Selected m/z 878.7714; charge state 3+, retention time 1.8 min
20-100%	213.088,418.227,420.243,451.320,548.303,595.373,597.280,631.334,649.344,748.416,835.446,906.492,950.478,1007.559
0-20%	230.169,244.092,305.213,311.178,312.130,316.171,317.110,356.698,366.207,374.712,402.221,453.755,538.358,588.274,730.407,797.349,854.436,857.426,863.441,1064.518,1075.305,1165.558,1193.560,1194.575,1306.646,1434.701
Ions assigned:
m/z 595.373: y3
m/z 748.416: b4
m/z 649.344: b3
m/z 451.320: y1
m/z 906.492: y6-H2O
m/z 950.478: b6
m/z 631.334: b3-H2O
m/z 420.243: b1
m/z 835.446: b5
m/z 548.303: b2
m/z 538.358: y2
m/z 1434.701: b10
m/z 730.407: b4-H2O
m/z 305.213: cleaved tag
m/z 1165.558: a8
m/z 1193.560: b8
m/z 317.110: SDN internal
m/z 1064.518: b7
m/z 1306.646: b9
m/z 244.092: NE internal
m/z 453.755: y6-H2O++
Suggested sequence: (tmtpro)-DQTVSDNELQEM(ox)SNQGSK(tmtpro) [0.90]
PTMs: a TMTpro tag on the N-terminus, oxidation on M12 and a TMTpro tag on K18
Specificity: one end was not made by the enzyme
Order not shown by the fragments: E11-Q15

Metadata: Origin (species): Homo sapiens. The digesting enzyme was trypsin. MS/MS on Orbitrap Astral, fragmentation by HCD.